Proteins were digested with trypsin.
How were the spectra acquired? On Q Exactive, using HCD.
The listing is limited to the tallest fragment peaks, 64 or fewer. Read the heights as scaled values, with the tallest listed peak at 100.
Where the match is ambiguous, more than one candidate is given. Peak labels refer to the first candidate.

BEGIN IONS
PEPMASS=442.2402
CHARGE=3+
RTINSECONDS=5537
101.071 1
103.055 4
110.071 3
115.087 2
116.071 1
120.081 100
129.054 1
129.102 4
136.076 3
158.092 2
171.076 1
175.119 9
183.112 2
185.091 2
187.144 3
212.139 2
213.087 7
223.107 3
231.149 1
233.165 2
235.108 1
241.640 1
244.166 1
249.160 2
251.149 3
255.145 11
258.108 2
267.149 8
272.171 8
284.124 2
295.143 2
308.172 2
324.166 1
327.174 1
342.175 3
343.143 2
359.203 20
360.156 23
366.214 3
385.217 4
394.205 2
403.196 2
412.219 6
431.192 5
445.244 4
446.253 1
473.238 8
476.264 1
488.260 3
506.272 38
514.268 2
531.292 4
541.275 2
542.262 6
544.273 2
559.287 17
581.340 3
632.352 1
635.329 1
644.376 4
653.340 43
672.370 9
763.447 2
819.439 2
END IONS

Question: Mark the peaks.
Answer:
y1 175.119
y2 272.171
y3 359.203
y4 506.272
y5 653.340
y5(2+) 327.174
b4 412.219
b5 559.287
b6 672.370
b7 819.439
y1-17 158.092
y2-17 255.145
y3-17 342.175
y4-18 488.260
y5-18 635.329
b2-17 183.112
b4-18 394.205
b5-18 541.275
b5-17 542.262
a5 531.292
a6 644.376
internal SP 185.091
internal PD 213.087
internal FS 235.108
internal FF-28 267.149
internal APD 284.124
internal FF 295.143
internal PDF 360.156
internal APDF 431.192
internal PDFI 473.238
imm(F) 120.081

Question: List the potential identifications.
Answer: KAPDFIFFSPR (confidence 99%)

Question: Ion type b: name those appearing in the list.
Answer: b4, b5, b6 and b7.

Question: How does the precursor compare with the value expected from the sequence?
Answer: Calc. m/z 442.2398, error +0.9 ppm.

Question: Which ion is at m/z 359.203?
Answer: mz=359.203; ion=y3; description=the last 3 residues (SPR), charge 1+

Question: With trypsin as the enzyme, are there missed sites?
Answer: Missed sites: 1, after K1.